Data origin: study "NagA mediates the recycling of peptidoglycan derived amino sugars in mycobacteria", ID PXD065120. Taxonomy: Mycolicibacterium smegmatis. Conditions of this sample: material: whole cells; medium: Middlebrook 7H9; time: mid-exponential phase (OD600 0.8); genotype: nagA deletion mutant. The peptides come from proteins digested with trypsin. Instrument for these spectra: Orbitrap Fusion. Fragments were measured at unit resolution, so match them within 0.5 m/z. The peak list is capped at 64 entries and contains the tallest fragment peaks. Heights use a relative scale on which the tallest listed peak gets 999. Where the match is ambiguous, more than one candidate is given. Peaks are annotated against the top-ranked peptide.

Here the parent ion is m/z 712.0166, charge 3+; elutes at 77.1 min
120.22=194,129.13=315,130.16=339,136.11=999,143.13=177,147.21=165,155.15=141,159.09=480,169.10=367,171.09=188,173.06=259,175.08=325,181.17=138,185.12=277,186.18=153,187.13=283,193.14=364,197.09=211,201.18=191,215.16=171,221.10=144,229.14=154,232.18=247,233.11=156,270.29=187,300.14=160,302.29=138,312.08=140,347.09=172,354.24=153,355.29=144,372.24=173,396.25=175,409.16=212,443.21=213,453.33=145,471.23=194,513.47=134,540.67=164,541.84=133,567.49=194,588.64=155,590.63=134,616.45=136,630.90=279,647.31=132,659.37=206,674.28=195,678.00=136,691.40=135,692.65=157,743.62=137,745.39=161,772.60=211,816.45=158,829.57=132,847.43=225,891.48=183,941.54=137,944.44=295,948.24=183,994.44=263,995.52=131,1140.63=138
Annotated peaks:
175.08  y1 +R
232.18  y2 +G
347.09  y3 +D
674.28  y6 +LVD
745.39  y7 +A
816.45  y8 +A
944.44  y10 +GA
1140.63  y12 +PV
372.24  b3 +HAY
443.21  b4 +A
847.43  b8
994.44  b9 +F
215.16  y2-17
181.17  a2
120.22  F immonium
136.11  Y immonium
995.52  b9 isotope
Match: HAYAPYSGFPVGAAALVDDGR
Confidence: very strong, 99%
Modifications: none; Calculated mass: 2133.0280 Da; Explained intensity: 32%; Backbone bonds with an ion: 11 of 20; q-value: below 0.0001; Protein: Cytidine deaminase (cdd, I7F960); Position in protein: 20-40; Species: Mycolicibacterium smegmatis; Stretches of unproven order: H1-Y3, P5-G8, P10-V11, G12-A13, L16-D18